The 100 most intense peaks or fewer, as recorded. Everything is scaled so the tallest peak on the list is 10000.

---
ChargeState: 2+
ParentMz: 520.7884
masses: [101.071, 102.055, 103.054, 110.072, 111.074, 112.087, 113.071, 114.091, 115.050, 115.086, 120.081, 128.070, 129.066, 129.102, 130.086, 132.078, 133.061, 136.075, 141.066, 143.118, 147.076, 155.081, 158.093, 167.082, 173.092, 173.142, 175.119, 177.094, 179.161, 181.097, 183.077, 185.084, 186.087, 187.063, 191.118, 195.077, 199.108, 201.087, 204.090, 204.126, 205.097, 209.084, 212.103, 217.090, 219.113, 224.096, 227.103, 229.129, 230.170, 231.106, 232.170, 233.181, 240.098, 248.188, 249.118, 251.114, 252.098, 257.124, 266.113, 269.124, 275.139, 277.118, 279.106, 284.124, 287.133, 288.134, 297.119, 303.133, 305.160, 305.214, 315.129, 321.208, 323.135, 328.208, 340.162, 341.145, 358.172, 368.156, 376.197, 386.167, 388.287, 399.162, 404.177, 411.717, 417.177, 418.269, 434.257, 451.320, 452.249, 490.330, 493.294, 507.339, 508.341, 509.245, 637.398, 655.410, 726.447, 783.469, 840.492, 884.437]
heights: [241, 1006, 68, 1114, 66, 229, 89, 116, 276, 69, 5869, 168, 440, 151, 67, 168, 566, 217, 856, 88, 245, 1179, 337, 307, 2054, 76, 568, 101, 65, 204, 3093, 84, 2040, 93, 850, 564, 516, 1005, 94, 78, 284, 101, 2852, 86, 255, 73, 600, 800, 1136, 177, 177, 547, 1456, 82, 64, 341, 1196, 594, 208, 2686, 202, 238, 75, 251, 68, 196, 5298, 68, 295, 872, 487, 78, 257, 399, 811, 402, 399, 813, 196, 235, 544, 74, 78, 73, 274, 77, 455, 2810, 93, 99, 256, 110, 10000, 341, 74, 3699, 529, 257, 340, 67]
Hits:
1. EAGGAFGK(+304.21), 0.99
Modified residues: a TMTpro tag on K8
Calculated mass: 1039.5623 Da
Mass error: -0.1 ppm
Backbone bonds with an ion: 6 of 7
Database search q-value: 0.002
Protein: ATPase inhibitor, mitochondrial (ATP5IF1, Q9UII2)
Observed mass: 1039.562 Da
Stretches of unproven order: E1-A2
Peak labels:
451.320: y1
508.341: y2
655.410: y3
726.447: y4
783.469: y5
840.492: y6
201.087: b2
315.129: b4
386.167: b5
490.330: y2-H2O
637.398: y3-H2O
183.077: b2-H2O
240.098: b3-H2O
297.119: b4-H2O
368.156: b5-H2O
102.055: a1
173.092: a2
287.133: a4
358.172: a5
101.071: int(AG-CO)
115.050: int(GG)
129.066: int(AG)
186.087: int(AGG)
191.118: int(AF-CO)
205.097: int(FG)
219.113: int(AF)
257.124: int(AGGA)
120.081: Imm-F
305.214: tag ion

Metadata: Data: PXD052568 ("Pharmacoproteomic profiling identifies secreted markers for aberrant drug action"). Source organism: Homo sapiens. Experimental condition: strain: HepaRG. The digestion used trypsin.